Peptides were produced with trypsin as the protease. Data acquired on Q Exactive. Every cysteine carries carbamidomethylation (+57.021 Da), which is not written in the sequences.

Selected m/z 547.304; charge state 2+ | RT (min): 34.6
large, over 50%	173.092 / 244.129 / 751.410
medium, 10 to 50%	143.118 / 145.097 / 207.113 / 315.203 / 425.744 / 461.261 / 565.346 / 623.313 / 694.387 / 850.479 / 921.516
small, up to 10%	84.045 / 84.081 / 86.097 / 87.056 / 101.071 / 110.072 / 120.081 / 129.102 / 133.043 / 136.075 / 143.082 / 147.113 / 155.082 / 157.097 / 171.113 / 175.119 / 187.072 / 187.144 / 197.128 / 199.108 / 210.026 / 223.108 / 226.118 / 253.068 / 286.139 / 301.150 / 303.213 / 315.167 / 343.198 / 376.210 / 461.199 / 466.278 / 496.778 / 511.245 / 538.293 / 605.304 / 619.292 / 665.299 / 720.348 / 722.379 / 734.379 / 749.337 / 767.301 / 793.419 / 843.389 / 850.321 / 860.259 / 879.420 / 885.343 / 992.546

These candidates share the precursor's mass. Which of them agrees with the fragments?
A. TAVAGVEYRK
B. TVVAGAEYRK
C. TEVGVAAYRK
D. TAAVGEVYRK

TAAVGEVYRK, labeled D. Number of matched b and y ions: 12 for A, 5 for B, 5 for C and 16 for D.

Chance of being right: 99%
Fragment ions: 84.045 E-H2O immonium | 84.081 K-NH3 immonium | 129.102 y1-H2O | 136.075 Y immonium | 143.082 int AA | 143.118 int AV-CO | 145.097 a2 | 147.113 y1 | 155.082 b2-H2O | 157.097 int VG | 171.113 int AV | 173.092 b2 | 187.072 int GE | 226.118 b3-H2O | 244.129 b3 | 286.139 int VGE | 303.213 y2 | 315.203 a4 | 343.198 b4 | 376.210 y6^2 | 425.744 y7^2 | 461.261 y8^2 | 466.278 y3 | 496.778 y9^2 | 538.293 precursor-H2O^2 | 565.346 y4 | 694.387 y5 | 734.379 y6-NH3 | 751.410 y6 | 850.479 y7 | 921.516 y8 | 992.546 y9